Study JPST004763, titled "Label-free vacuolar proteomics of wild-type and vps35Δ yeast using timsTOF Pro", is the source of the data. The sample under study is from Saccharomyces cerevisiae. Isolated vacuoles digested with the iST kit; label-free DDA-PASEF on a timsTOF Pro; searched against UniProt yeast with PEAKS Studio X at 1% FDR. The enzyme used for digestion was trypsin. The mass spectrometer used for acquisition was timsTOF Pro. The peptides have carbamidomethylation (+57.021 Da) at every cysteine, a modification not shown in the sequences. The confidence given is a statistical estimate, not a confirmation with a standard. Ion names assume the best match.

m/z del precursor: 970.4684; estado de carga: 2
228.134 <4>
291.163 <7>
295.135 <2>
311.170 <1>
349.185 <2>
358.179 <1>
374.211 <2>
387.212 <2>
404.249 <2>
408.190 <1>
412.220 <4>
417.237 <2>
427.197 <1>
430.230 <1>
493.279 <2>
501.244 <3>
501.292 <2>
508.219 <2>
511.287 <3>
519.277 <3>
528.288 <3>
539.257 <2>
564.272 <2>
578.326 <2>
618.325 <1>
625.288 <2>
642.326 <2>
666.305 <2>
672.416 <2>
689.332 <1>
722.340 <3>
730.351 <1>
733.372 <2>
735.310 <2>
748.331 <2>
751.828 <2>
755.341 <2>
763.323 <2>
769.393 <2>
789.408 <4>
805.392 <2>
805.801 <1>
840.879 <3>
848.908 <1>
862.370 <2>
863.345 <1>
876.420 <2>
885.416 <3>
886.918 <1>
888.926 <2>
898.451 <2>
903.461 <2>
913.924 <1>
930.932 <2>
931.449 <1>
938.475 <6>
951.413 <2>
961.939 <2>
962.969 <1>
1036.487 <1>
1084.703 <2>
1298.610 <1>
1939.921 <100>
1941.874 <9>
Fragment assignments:
| m/z | ion |
|---|---|
| 291.163 | y3 |
| 404.249 | y4 |
| 519.277 | y5 |
| 789.408 | y8 |
| 1298.610 | y13 |
| 885.416 | y17^2+ |
| 913.924 | y18^2+ |
| 528.288 | b5 |
| 642.326 | b6 |
| 876.420 | b8 |
| 578.326 | b6-CH4SO |
| 961.939 | p-NH3^2+ |
| 1939.921 | p |
Suggested sequence: LGPM(ox)LNSFM(ox)GAGNVDISGK (probable)
Modified residues: oxidation on M4 and oxidation on M9
Chemical formula: C82H134N22O28S2
Theoretical neutral mass: 1938.9179 Da
Mass error: +2.2 ppm
Bond coverage: 9 of 18
Protein: ATPase GET3 (GET3, Q12154)
Residues: 197-215
Neutral mass: 1938.922 Da
Residues the ladder does not order: P3-L5, S7-F8, M9-A11, G12-V14, S17-K19